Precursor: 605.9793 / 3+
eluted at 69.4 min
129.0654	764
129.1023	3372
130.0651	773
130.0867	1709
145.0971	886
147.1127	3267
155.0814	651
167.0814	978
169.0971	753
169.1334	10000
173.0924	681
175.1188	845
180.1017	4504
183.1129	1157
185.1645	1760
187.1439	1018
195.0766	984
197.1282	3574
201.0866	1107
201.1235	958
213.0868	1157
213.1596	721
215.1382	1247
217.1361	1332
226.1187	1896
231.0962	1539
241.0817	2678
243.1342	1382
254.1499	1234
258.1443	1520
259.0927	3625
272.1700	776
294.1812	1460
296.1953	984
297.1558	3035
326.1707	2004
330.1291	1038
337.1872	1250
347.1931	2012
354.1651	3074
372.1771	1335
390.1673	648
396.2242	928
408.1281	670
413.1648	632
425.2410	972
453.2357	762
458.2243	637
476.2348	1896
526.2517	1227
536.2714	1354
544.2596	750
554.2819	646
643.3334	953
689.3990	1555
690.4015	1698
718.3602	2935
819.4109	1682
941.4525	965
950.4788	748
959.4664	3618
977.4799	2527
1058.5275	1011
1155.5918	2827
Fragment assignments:
147.1127 y1
347.1931 y3
476.2348 y4
718.3602 y6
819.4109 y7
977.4799 y9
259.0927 b2
372.1771 b3
643.3334 b6
129.1023 y1-18
130.0867 y1-17
258.1443 y2-18
458.2243 y4-18
959.4664 y9-18
1155.5918 y11-18
241.0817 b2-18
354.1651 b3-18
453.2357 b4-18
554.2819 b5-18
231.0962 a2
254.1499 int. PVG
330.1291 int. EEA
Call: EELVTAPVGTTLEEAEK (prob. 99%)
Mods: none | Elemental formula: C78H130N18O31 | Monoisotopic mass: 1814.9149 Da | Mass error: +0.6 ppm | Bond coverage: 9 of 16 | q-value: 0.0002 | Organism: Priestia megaterium | Observed mass: 1814.916 Da | Residues the ladder does not order: V4-A6, P7-V8, G9-T10, L12-E13, A15-E16

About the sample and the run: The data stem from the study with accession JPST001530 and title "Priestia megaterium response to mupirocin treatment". The specimen is from Priestia megaterium NBRC 15308 = ATCC 14581. Sample conditions: strain: NBRC 15308 (ATCC 14581). Proteolytic enzyme: trypsin. The instrument in this experiment was Q Exactive.